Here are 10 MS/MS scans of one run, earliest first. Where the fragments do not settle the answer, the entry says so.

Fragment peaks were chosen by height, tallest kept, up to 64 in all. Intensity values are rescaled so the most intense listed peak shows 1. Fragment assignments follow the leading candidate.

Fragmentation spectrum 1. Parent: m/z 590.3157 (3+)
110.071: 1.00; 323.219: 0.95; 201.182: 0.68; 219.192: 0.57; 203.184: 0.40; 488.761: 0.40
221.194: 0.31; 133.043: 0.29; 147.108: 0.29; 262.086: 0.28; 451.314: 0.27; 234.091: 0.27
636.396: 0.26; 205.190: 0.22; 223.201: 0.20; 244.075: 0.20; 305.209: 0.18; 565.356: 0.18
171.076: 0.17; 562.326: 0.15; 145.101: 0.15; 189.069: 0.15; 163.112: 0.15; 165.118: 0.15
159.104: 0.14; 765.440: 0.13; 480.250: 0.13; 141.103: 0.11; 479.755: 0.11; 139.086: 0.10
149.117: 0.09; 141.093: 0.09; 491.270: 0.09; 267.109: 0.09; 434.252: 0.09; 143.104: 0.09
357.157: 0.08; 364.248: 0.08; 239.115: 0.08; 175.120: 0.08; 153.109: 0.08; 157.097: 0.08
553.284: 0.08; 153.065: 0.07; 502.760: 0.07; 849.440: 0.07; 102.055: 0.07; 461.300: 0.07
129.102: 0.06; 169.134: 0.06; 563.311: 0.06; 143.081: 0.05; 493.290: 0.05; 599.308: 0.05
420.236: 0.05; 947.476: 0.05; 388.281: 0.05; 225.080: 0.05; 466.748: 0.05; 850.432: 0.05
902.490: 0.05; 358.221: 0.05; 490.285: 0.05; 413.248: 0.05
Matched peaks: 451.314 y1 +K[+304.2054], 565.356 y2 +N, 636.396 y3 +A, 765.440 y4 +E, 902.490 y5 +H, 502.760 b6++, 849.440 b5-H2O, 102.055 imm. E, 110.071 imm. H, 133.043 imm. C(cam), 305.209 intact tag
Best match: [+304.2054]-C[+57.0215]TISTHEANK[+304.2054] [70%]

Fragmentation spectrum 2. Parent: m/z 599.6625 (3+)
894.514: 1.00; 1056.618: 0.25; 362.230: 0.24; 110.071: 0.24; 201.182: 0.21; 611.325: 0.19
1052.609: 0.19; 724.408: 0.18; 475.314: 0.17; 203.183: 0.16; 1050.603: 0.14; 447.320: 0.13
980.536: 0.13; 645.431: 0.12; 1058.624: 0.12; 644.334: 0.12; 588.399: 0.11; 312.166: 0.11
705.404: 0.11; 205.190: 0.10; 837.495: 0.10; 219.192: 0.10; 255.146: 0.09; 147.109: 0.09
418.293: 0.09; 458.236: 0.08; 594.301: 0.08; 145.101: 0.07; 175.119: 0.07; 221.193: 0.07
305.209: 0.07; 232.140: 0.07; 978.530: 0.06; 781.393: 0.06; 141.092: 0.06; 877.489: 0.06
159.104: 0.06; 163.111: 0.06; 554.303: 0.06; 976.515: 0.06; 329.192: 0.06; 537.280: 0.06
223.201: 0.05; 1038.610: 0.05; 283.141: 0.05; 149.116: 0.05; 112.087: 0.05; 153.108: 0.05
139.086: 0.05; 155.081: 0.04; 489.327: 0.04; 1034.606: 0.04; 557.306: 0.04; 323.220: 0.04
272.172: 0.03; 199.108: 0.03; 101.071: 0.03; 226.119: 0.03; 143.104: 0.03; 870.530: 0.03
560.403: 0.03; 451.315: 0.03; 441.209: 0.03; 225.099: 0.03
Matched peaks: 175.119 y1 +R, 232.140 y2 +G, 458.236 y4 +PE, 557.306 y5 +V, 644.334 y6 +S, 781.393 y7 +H, 418.293 b1 +[+304.2054]-I, 489.327 b2 +A, 705.404 b4 +TD, 441.209 y4-NH3, 110.071 imm. H, 112.087 imm. R-NH3, 305.209 intact tag
Best match: [+304.2054]-IATDPTIHSVPEGR [90%]
Share of listed intensity explained: 16% | Residues the ladder does not order: T3-D4, P5-I7, P11-E12

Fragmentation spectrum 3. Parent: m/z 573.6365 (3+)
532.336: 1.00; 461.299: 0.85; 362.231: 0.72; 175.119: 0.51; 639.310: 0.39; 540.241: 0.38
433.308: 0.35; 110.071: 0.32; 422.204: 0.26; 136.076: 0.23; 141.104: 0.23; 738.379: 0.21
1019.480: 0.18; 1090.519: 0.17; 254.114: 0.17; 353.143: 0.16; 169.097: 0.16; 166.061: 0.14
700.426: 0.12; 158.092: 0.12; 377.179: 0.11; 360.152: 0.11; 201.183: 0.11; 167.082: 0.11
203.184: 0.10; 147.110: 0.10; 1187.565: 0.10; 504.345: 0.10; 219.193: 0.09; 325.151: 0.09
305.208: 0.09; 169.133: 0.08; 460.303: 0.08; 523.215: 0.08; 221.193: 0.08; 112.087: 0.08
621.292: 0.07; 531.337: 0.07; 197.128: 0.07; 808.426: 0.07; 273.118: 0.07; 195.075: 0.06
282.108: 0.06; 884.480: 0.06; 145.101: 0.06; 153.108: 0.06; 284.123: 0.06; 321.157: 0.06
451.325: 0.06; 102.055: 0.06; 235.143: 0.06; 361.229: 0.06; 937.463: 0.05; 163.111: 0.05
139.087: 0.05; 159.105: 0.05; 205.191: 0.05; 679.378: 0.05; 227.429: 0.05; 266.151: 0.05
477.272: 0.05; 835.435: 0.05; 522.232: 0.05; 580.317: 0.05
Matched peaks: 175.119 y1 +R, 377.179 y3 +SD, 540.241 y4 +Y, 639.310 y5 +V, 738.379 y6 +V, 835.435 y7 +P, 1019.480 y9 +DS[-18.0106], 1090.519 y10 +A, 1187.565 y11 +P, 362.231 b1 +[+304.2054]-G, 461.299 b2 +V, 532.336 b3 +A, 700.426 b5 +PA, 884.480 b7 +DS[-18.0106], 158.092 y1-NH3, 273.118 y2-NH3, 360.152 y3-NH3, 522.232 y4-H2O, 523.215 y4-NH3, 621.292 y5-H2O, 433.308 a2, 504.345 a3, 139.087 int. S[-18.0106]P-CO, 141.104 int. AP-CO, 167.082 int. S[-18.0106]P, 169.097 int. AP, 169.133 int. PV-CO, 197.128 int. PV, 266.151 int. S[-18.0106]PV, 282.108 int. DS[-18.0106]P, 284.123 int. PAD, 353.143 int. PADS[-18.0106], 112.087 imm. R-NH3, 136.076 imm. Y
Best match: [+304.2054]-GVAPADS[-18.0106]PVVYSDR [50%] / [+304.2054]-GVAPAD[-18.0106]SPVVYSDR [40%]

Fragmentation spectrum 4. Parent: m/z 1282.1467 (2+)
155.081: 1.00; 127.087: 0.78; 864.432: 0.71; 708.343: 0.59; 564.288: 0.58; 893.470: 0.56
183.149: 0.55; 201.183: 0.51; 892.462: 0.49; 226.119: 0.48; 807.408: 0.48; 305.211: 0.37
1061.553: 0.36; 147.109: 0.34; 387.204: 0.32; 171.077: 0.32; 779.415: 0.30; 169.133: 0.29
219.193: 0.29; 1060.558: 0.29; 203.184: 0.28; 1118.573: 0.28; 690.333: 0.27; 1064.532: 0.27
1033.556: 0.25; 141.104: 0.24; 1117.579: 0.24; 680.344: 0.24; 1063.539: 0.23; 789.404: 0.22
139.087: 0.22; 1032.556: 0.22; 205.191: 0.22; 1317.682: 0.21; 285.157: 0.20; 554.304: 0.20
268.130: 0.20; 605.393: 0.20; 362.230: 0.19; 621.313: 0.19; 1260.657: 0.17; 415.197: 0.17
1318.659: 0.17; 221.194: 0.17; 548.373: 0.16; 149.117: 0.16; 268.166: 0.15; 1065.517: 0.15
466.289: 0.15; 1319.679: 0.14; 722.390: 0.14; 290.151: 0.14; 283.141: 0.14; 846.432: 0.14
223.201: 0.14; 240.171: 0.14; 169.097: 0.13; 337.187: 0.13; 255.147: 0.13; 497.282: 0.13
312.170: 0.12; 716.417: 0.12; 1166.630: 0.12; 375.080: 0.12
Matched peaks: 362.230 b1 +[+304.2054]-G, 564.288 b3 +SD, 621.313 b4 +G, 708.343 b5 +S, 807.408 b6 +V, 864.432 b7 +G, 1060.558 b9 +PV, 1117.579 b10 +G, 169.097 y2-H2O, 226.119 y3-H2O, 1260.657 y15-H2O, 690.333 b5-H2O, 789.404 b6-H2O, 846.432 b7-H2O, 680.344 a5, 779.415 a6, 1032.556 a9, 268.166 int. GPI, 283.141 int. GPAG, 305.211 intact tag, 1033.556 a9 13C, 1061.553 b9 13C, 1118.573 b10 13C
Best match: [+304.2054]-GSDGSVGPVGPAGPIGSAGPPGFPGAP [80%]

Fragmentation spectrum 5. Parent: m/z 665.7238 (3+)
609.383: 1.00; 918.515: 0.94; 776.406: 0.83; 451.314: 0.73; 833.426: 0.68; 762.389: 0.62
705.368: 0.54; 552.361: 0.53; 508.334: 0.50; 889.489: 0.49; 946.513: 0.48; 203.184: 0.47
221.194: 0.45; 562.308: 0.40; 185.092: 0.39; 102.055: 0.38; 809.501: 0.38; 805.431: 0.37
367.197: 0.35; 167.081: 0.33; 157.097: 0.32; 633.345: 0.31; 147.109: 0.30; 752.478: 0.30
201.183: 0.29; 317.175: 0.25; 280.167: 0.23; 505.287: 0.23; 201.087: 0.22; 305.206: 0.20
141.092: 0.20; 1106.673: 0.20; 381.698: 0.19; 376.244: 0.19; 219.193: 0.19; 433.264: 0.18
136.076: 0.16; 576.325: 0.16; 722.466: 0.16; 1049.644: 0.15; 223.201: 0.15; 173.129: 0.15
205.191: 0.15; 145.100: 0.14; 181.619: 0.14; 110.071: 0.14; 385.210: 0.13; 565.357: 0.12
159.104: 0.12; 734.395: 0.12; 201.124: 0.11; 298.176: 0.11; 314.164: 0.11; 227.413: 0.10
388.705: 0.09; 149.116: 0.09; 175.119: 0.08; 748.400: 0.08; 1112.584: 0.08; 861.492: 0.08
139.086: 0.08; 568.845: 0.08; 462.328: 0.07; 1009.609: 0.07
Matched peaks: nothing assigned
Best match: unknown

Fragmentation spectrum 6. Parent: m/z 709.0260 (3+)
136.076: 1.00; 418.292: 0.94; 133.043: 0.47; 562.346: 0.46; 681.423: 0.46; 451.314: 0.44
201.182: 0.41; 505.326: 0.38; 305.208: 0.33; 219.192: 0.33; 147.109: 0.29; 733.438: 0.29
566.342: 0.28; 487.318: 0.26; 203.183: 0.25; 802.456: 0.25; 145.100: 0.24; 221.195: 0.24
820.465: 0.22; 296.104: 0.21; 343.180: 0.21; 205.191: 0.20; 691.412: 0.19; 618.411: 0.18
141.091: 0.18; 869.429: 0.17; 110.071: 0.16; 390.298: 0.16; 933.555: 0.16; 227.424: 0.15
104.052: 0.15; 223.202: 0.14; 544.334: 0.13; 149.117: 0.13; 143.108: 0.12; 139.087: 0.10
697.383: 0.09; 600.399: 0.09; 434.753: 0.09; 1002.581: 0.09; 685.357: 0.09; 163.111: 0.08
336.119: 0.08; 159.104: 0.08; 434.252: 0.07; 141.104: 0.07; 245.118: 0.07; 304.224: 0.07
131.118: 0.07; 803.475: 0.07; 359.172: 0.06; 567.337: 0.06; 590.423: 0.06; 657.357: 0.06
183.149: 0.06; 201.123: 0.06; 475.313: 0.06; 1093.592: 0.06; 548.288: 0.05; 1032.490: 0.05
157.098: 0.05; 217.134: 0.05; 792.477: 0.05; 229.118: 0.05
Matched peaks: 451.314 y1 +K[+304.2054], 566.342 y2 +D, 697.383 y3 +M, 869.429 y5 +GD, 1032.490 y6 +Y, 418.292 b1 +[+304.2054]-I, 505.326 b2 +S, 618.411 b3 +L, 733.438 b4 +N[+0.9840], 820.465 b5 +S, 933.555 b6 +L, 1093.592 b7 +C[+57.0215], 487.318 b2-H2O, 600.399 b3-H2O, 802.456 b5-H2O, 390.298 a1, 590.423 a3, 792.477 a5, 201.123 int. SL, 229.118 int. LN[+0.9840], 336.119 int. YGD, 104.052 imm. M, 133.043 imm. C(cam), 136.076 imm. Y, 305.208 intact tag
Best match: [+304.2054]-ISLN[+0.9840]SLC[+57.0215]YGDMDK[+304.2054] [99%]
Share of listed intensity explained: 52% | Residues the ladder does not order: G9-D10

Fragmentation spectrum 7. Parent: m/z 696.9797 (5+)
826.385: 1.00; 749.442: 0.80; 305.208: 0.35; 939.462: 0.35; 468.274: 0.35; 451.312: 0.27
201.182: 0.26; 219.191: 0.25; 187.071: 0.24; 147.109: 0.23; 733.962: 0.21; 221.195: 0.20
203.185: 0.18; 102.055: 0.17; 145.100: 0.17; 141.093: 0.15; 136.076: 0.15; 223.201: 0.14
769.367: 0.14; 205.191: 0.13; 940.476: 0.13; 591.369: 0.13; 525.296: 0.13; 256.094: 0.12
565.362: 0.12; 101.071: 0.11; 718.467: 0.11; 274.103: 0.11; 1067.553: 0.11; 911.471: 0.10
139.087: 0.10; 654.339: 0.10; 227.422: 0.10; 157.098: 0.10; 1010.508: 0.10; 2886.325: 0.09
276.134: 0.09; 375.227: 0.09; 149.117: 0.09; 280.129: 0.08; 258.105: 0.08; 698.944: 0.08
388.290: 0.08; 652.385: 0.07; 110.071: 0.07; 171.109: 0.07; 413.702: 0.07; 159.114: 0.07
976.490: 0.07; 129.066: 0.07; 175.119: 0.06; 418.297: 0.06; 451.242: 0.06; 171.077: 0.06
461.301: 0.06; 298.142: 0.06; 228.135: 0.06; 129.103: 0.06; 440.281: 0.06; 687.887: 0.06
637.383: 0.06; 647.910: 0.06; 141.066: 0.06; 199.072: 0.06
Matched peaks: 451.312 y1 +K[+304.2054], 565.362 y2 +N, 652.385 y3 +S, 749.442 y4 +P, 375.227 y4++, 591.369 y5++ +K[+304.2054], 647.910 y6++ +L, 733.962 y8++ +AT, 468.274 b1 +[+304.2054]-Y, 525.296 b2 +G, 654.339 b3 +E, 769.367 b4 +D, 826.385 b5 +G, 939.462 b6 +L, 1010.508 b7 +A, 440.281 a1, 911.471 a6, 129.066 int. AG, 187.071 int. GE, 228.135 int. NL, 256.094 int. GES-H2O, 258.105 int. AGE, 274.103 int. GES, 276.134 int. FQ, 101.071 imm. Q, 102.055 imm. E, 136.076 imm. Y
Best match: [+304.2054]-YGEDGLAGESVEFQNLATLK[+304.2054]PSNK[+304.2054] at M+1 [90%] / [+304.2054]-YGEDGLAGESVEFQN[+0.9840]LATLK[+304.2054]PSNK[+304.2054] [5%]
Share of listed intensity explained: 56% | Residues the ladder does not order: G8-L16, A17-T18

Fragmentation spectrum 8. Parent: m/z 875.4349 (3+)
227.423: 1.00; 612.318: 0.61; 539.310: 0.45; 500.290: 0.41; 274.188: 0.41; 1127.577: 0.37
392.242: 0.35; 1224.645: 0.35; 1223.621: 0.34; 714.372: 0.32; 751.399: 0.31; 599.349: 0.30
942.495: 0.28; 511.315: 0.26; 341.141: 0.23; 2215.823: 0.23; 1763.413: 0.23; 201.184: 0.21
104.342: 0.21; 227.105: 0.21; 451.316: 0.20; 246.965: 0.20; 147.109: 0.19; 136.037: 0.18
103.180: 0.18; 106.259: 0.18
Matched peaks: 274.188 y2 +VR, 500.290 y4 +PE, 599.349 y5 +V, 714.372 y6 +D, 942.495 y8 +LD, 1223.621 y11 +PPS, 612.318 y11++, 392.242 b1 +[+304.2054]-S, 539.310 b2 +F, 751.399 b4 +PD, 511.315 a2, 227.105 int. EP
Best match: [+304.2054]-SFPDQFSTGEPPSLDDVPEVR at M+1 [90%]
Share of listed intensity explained: 52% | Residues the ladder does not order: P3-D4, Q5-E10, P11-S13, L14-D15, P18-E19, V20-R21

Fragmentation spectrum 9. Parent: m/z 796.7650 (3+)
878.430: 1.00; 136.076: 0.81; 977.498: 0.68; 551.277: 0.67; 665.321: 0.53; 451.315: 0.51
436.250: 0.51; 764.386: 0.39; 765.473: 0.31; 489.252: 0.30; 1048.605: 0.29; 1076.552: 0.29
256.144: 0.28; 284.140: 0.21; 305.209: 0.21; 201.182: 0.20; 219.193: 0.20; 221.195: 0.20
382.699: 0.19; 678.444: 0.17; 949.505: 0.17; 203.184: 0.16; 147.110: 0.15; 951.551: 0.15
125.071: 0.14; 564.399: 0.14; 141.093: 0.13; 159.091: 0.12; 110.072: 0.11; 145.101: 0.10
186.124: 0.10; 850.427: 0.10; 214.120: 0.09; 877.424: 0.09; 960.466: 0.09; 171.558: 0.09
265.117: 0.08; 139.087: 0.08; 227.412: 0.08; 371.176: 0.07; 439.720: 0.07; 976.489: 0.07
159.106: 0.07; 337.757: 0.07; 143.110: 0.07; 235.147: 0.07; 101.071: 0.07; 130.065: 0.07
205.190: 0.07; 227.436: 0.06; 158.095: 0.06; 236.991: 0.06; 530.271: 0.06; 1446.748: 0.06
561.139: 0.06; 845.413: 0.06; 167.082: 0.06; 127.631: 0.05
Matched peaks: 451.315 y1 +K[+304.2054], 564.399 y2 +L, 678.444 y3 +N, 765.473 y4 +S, 951.551 y5 +W, 1048.605 y6 +P, 436.250 b1 +[+304.2054]-M, 551.277 b2 +N[+0.9840], 665.321 b3 +N, 764.386 b4 +V, 878.430 b5 +N, 977.498 b6 +V, 960.466 b6-NH3, 949.505 a6, 256.144 int. PW-CO, 265.117 int. YT, 284.140 int. PW, 136.076 imm. Y, 159.091 imm. W, 305.209 intact tag
Best match: [+304.2054]-MN[+0.9840]NVNVVYTPWSNLK[+304.2054] [98%]
Share of listed intensity explained: 64% | Source protein: Coiled-coil domain-containing protein 25 (CCDC25, A0A452DR98) | Residues the ladder does not order: V7-T9

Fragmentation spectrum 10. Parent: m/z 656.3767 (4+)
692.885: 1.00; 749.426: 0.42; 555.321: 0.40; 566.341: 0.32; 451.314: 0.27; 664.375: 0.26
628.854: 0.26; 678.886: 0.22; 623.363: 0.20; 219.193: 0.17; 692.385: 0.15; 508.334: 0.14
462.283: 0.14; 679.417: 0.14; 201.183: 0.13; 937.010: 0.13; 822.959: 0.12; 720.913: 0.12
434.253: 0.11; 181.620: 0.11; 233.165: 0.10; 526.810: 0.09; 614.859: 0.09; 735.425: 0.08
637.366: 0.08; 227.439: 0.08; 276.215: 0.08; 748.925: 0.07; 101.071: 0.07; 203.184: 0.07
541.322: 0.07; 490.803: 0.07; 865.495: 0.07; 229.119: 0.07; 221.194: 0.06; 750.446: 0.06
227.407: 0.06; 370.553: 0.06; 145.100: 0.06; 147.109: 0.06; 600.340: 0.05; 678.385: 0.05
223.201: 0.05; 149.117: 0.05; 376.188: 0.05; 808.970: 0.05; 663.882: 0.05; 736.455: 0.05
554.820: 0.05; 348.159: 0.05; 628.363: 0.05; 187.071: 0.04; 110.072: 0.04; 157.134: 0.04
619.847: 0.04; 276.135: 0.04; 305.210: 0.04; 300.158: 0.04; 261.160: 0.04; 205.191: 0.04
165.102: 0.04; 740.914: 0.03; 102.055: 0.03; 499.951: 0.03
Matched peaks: 451.314 y1 +K[+304.2054], 566.341 y2 +D, 865.495 y5 +DAL, 434.253 b1 +[+304.2054]-E, 555.321 b4++ +K[+304.2054]GE[+57.0215], 628.854 b5++ +F, 692.885 b6++ +Q, 749.426 b7++ +L, 822.959 b8++ +F, 937.010 b10++ +LD, 619.847 b5-H2O++, 740.914 b7-NH3++, 187.071 int. DA, 233.165 int. LF-CO, 261.160 int. LF, 276.135 int. FQ, 101.071 imm. Q, 102.055 imm. E, 305.210 intact tag
Best match: [+304.2054]-EK[+304.2054]GE[+57.0215]FQLFLDALDK[+304.2054] [55%] / [+304.2054]-E[+57.0215]K[+304.2054]GEFQLFLDALDK[+304.2054] [20%]

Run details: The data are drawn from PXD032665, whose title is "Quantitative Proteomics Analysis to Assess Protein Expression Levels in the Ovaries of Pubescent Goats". Sample organism: Capra hircus. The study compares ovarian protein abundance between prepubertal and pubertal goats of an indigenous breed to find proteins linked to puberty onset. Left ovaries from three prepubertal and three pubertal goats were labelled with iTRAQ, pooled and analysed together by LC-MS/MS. Recorded for this sample: strain: Anhui white goat; material: ovary; itraq mix: prepubertal and pubertal ovaries. Enzymatic digestion was performed using trypsin. MS used: Q Exactive HF.